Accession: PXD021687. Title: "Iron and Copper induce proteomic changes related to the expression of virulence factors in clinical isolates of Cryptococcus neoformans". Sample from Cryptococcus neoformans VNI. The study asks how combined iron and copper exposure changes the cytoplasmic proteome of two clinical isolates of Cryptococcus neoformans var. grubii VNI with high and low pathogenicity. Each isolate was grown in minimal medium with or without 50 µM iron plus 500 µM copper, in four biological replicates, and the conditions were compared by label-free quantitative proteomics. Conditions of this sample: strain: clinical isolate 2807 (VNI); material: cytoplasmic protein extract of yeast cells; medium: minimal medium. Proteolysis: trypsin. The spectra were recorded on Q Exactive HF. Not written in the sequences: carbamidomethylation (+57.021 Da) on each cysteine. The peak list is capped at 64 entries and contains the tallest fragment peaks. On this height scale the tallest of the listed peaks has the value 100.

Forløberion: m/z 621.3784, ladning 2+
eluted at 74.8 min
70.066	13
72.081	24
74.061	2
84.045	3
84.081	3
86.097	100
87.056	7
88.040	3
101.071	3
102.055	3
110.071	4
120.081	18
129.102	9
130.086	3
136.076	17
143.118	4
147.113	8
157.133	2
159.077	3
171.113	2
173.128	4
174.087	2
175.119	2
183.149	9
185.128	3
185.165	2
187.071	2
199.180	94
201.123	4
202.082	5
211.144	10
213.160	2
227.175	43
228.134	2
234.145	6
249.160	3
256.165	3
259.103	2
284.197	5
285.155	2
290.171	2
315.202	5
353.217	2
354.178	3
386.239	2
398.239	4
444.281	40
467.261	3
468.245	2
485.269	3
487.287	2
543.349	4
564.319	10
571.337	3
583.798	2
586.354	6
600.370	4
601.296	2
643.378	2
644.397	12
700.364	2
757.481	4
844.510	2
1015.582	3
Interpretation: LIGNSITVPISK [firm, 99%]
PTMs: none
Chemical formula: C56H100N14O17
Calculated mass: 1240.7391 Da
Backbone bonds with an ion: 9 of 11
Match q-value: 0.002
Protein match: Secondary thiamine-phosphate synthase enzyme (CNAG_00400, J9VEQ6)
Position in protein: 96-107
Protein's organism: Cryptococcus neoformans
Observed mass: 1240.742 Da
Termini: one end was not made by the enzyme
Identified fragments: immonium P 70.07; immonium V 72.08; immonium T 74.06; immonium K-NH3 84.08; immonium L/I 86.10; immonium N 87.06; y1-H2O 129.10; y1-NH3 130.09; int(IG-CO) 143.12; y1 147.11; int(IG) 171.11; int(SI-CO) 173.13; int(NS-CO) 174.09; int(PI-CO) 183.15; a2 199.18; int(SI) 201.12; int(NS) 202.08; int(PI) 211.14; b2 227.18; y2 234.15; int(GNS) 259.10; b3 284.20; int(IGN) 285.16; b4 398.24; y4 444.28; b5-H2O 467.26; b5-NH3 468.25; b5 485.27; y5 543.35; y6 644.40; y7 757.48; y8 844.51; y10 1015.58